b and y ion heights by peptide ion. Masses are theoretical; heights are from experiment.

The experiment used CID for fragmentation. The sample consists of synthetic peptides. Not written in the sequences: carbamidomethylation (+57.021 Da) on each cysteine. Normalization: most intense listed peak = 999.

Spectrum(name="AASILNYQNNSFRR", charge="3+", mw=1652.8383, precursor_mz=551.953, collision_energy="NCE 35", data=[(230.114, 20, "b3"), (343.198, 20, "b4"), (456.282, 30, "b5"), (461.236, 20, "y7^2+"), (542.768, 100, "y8^2+"), (599.789, 310, "y9^2+"), (656.331, 709, "y10^2+"), (712.873, 160, "y11^2+"), (756.389, 999, "y12^2+"), (791.908, 20, "y13^2+")])

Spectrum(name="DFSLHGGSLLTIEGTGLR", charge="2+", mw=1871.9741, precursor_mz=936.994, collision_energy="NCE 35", data=[(345.224, 20, "y3"), (350.135, 30, "b3"), (446.272, 10, "y4"), (457.722, 10, "b9^2+"), (503.294, 130, "y5"), (564.788, 20, "b11^2+"), (600.278, 150, "b5"), (621.330, 20, "b12^2+"), (632.336, 140, "y6"), (657.299, 80, "b6"), (705.889, 450, "y14^2+"), (714.321, 50, "b7"), (745.420, 120, "y7"), (762.431, 90, "y15^2+"), (801.353, 70, "b8"), (805.947, 150, "y16^2+"), (846.468, 280, "y8"), (879.481, 380, "y17^2+"), (914.437, 100, "b9"), (959.552, 230, "y9"), (1027.521, 170, "b10"), (1072.636, 130, "y10"), (1128.568, 70, "b11"), (1159.668, 110, "y11"), (1216.690, 280, "y12"), (1241.652, 70, "b12"), (1273.711, 999, "y13"), (1370.695, 130, "b13"), (1410.770, 240, "y14"), (1427.717, 20, "b14"), (1698.870, 30, "b17")])

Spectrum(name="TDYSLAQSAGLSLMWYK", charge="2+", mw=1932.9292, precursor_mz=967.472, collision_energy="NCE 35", data=[(310.176, 120, "y2"), (380.145, 20, "b3"), (467.177, 30, "b4"), (496.255, 390, "y3"), (534.781, 30, "y9^2+"), (580.261, 120, "b5"), (627.296, 390, "y4"), (651.298, 160, "b6"), (734.387, 20, "y13^2+"), (740.380, 280, "y5"), (777.903, 20, "y14^2+"), (779.357, 170, "b7"), (827.412, 939, "y6"), (859.435, 80, "y15^2+"), (866.389, 200, "b8"), (937.426, 260, "b9"), (940.496, 240, "y7"), (994.448, 70, "b10"), (997.518, 999, "y8"), (1068.555, 579, "y9"), (1107.532, 360, "b11"), (1155.587, 929, "y10"), (1194.564, 120, "b12"), (1283.645, 559, "y11"), (1307.648, 100, "b13"), (1354.682, 569, "y12"), (1438.688, 270, "b14"), (1467.766, 80, "y13"), (1554.798, 70, "y14"), (1624.768, 170, "b15"), (1787.831, 90, "b16")])

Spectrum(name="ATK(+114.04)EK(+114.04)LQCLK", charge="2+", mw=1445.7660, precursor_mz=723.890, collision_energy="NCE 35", data=[(260.197, 60, "y2"), (331.189, 20, "y5^2+"), (415.230, 130, "b3"), (420.228, 310, "y3"), (514.280, 310, "b7^2+"), (516.779, 20, "y7^2+"), (544.273, 190, "b4"), (548.286, 320, "y4"), (594.296, 60, "b8^2+"), (637.848, 999, "y8^2+"), (650.838, 400, "b9^2+"), (661.370, 380, "y5"), (688.372, 260, "y9^2+"), (786.410, 180, "b5"), (899.495, 360, "b6"), (903.508, 340, "y6"), (1027.553, 320, "b7"), (1032.551, 430, "y7"), (1187.584, 70, "b8"), (1274.688, 30, "y8"), (1300.668, 130, "b9")])

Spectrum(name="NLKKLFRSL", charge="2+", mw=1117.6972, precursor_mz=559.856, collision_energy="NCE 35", data=[(228.134, 81, "b2"), (356.229, 48, "b3"), (375.235, 64, "y3"), (382.245, 64, "y6^2+"), (446.292, 500, "y7^2+"), (450.793, 145, "b7^2+"), (484.324, 81, "b4"), (494.309, 306, "b8^2+"), (502.834, 532, "y8^2+"), (522.303, 354, "y4"), (597.408, 81, "b5"), (635.388, 709, "y5"), (744.477, 32, "b6"), (763.482, 999, "y6"), (891.577, 242, "y7")])

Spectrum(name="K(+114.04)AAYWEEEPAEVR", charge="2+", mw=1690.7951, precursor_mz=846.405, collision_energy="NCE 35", data=[(274.187, 140, "y2"), (314.182, 130, "b2"), (385.219, 260, "b3"), (403.230, 30, "y3"), (432.206, 10, "b6^2+"), (474.267, 30, "y4"), (548.283, 400, "b4"), (571.320, 999, "y5"), (572.767, 150, "y9^2+"), (689.817, 30, "y11^2+"), (700.362, 370, "y6"), (734.362, 400, "b5"), (829.405, 480, "y7"), (863.405, 170, "b6"), (958.448, 649, "y8"), (992.447, 230, "b7"), (1121.490, 639, "b8"), (1144.527, 939, "y9"), (1218.543, 20, "b9"), (1289.580, 50, "b10"), (1307.590, 589, "y10"), (1378.627, 549, "y11"), (1418.622, 160, "b11"), (1449.664, 60, "y12"), (1517.691, 110, "b12")])

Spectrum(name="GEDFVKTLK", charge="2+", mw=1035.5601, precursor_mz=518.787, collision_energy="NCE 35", data=[(147.113, 20, "y1"), (187.071, 140, "b2"), (245.173, 10, "y4^2+"), (260.197, 60, "y2"), (302.098, 180, "b3"), (361.245, 240, "y3"), (368.242, 150, "y6^2+"), (425.755, 999, "y7^2+"), (445.735, 10, "b8^2+"), (449.167, 80, "b4"), (489.340, 280, "y4"), (490.277, 100, "y8^2+"), (548.235, 130, "b5"), (588.408, 310, "y5"), (676.330, 30, "b6"), (735.476, 320, "y6"), (777.378, 80, "b7"), (850.503, 450, "y7"), (890.462, 210, "b8")])

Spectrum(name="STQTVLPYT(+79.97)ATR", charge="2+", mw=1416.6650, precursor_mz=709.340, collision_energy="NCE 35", data=[(276.167, 10, "y2"), (317.146, 30, "b3"), (347.204, 20, "y3"), (394.671, 10, "y6^2+"), (418.193, 50, "b4"), (451.213, 20, "y7^2+"), (500.747, 60, "y8^2+"), (517.262, 220, "b5"), (528.218, 70, "y4"), (551.271, 10, "y9^2+"), (615.300, 290, "y10^2+"), (630.346, 160, "b6"), (665.824, 100, "y11^2+"), (691.281, 430, "y5"), (727.398, 10, "b7"), (788.334, 509, "y6"), (890.462, 20, "b8"), (901.418, 999, "y7"), (1000.486, 30, "y8"), (1101.534, 30, "y9"), (1142.513, 10, "b10")])